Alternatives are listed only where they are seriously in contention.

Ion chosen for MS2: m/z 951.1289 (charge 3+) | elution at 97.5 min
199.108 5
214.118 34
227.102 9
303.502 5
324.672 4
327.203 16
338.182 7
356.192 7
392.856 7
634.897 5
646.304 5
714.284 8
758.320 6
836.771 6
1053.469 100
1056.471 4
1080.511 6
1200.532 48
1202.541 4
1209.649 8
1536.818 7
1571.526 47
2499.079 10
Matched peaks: 338.18 y2 | 714.28 y5 | 1053.47 y8 | 1200.53 y9 | 214.12 b2 | 327.20 b3 | 199.11 internal PE-CO | 227.10 internal PE | 356.19 internal LQN
Match: NVLPDETLSDVLQNLFPEISC(+57.02)EYR
Confidence in the match: strong, 90%
Next best: -
Molecular formula: C125H195N31O43S
Calculated monoisotopic mass: 2850.3746 Da
Error: -3.4 ppm
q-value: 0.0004
Source protein: Hepatopoietin-A (A0A3Q0KP79)
Measured neutral mass: 2850.365 Da
Order taken from the database: N1-V2, P4-L15, P17-I19, S20-E22, Y23-R24

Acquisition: Sample origin: Schistosoma mansoni. Proteolytic enzyme: trypsin.